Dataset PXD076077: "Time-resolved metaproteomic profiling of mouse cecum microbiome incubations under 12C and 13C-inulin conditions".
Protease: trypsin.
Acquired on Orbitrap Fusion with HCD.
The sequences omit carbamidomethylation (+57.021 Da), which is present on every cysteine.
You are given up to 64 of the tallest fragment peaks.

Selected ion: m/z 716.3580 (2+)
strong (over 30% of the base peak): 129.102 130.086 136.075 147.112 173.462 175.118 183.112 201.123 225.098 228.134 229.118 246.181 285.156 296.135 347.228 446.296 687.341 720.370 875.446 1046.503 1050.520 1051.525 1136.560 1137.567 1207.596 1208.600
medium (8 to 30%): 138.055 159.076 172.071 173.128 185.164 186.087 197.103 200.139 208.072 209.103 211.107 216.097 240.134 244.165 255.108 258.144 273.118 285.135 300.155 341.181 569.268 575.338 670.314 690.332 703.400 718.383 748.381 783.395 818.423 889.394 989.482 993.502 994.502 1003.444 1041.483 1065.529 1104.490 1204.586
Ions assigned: y1-H2O 129.102, y1-NH3 130.086, y1 147.112, a2 200.139, b2-NH3 211.107, GTG internal 216.097, b2 228.134, y2 246.181, NGT-H2O internal 255.108, NGT internal 273.118, b3 285.156, y3 347.228, y4 446.296, y5 575.338, y6 703.400, y7 818.423, y8 875.446, y9 989.482, y10 1046.503, y12 1204.586
Peptide matches:
1. INGTGNGDQEVTVK (very strong)
Modified residues: none
Chemical formula: C58H98N18O24
Monoisotopic mass: 1430.7001 Da
Precursor mass error: +0.9 ppm
Explained intensity: 35%